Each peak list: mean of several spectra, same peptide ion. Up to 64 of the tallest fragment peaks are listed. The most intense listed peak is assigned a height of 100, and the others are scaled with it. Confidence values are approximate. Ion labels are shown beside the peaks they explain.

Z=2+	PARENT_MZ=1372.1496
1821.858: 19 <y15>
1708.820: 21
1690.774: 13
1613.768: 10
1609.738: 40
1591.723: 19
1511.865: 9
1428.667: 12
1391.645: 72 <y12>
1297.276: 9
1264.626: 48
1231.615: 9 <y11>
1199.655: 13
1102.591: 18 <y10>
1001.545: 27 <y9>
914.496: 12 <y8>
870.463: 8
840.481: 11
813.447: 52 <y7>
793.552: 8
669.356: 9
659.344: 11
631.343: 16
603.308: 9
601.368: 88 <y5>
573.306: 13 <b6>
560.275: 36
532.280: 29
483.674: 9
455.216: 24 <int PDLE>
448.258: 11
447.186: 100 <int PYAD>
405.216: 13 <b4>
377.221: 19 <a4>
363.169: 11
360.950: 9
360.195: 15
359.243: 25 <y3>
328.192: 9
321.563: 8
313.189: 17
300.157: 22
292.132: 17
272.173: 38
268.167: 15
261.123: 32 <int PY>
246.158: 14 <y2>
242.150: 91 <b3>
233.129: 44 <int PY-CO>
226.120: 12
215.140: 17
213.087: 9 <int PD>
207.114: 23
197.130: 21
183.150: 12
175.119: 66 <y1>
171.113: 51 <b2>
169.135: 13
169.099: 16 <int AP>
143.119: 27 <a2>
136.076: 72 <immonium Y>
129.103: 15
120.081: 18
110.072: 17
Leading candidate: GLAYAPYADL(+31.99)VWC(+57.02)ETSTPDLELAR (prob. 99%)
Modified residues: dioxidation on L10 and carbamidomethylation on C13 | Formula: C122H183N29O41S | Backbone bonds with an ion: 15 of 23 | Source protein: Isocitrate lyase (aceA, P0A9G6) | Protein positions: 276-299 | Residues whose order the peaks leave open: G1-L2, A5-P6, Y7-D9, L10-W12, P18-D19, L20-E21

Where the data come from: The material is from Escherichia coli. MS2 fragmentation method: HCD.